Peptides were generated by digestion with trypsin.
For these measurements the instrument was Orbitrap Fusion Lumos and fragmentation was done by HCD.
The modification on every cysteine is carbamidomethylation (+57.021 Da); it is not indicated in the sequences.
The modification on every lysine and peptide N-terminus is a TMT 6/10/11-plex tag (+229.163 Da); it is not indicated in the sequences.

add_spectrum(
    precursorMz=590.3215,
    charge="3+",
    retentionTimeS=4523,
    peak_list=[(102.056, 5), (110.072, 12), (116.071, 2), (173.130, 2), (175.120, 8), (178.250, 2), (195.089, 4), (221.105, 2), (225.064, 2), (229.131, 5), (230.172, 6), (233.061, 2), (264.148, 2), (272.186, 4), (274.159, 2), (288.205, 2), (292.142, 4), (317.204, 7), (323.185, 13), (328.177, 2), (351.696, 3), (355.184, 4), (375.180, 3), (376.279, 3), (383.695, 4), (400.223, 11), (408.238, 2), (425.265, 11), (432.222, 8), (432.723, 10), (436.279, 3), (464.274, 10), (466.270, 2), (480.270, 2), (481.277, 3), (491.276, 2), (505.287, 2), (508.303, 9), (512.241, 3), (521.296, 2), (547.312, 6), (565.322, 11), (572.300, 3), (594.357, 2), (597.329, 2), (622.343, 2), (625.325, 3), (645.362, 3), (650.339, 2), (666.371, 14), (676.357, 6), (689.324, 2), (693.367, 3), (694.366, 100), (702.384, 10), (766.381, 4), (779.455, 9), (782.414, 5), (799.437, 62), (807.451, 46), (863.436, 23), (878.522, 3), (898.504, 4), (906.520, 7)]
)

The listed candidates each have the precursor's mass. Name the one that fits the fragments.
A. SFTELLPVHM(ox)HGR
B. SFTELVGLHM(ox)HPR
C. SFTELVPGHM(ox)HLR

Answer: C

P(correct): 0.98
Assignments: immonium E (102.056) | immonium H (110.072) | y1 (175.120) | int(GH) (195.089) | tag ion (230.172) | y2 (288.205) | int(PGH) (292.142) | b1 (317.204) | y5-CH4SO^2+ (323.185) | y6-CH4SO^2+ (351.696) | y5^2+ (355.184) | y6-NH3^2+ (375.180) | y6^2+ (383.695) | y7-CH4SO^2+ (400.223) | y3-NH3 (408.238) | y3 (425.265) | y7^2+ (432.222) | a2 (436.279) | b2 (464.274) | y4-CH4SO (508.303) | b3-H2O (547.312) | b3 (565.322) | y4 (572.300) | y5-CH4SO (645.362) | a4 (666.371) | b4-H2O (676.357) | int(PGHM(ox)HL) (689.324) | b4 (694.366) | y6-CH4SO (702.384) | y6 (766.381) | a5 (779.455) | y7-CH4SO (799.437) | b5 (807.451) | y7 (863.436) | a6 (878.522) | y8-CH4SO (898.504) | b6 (906.520)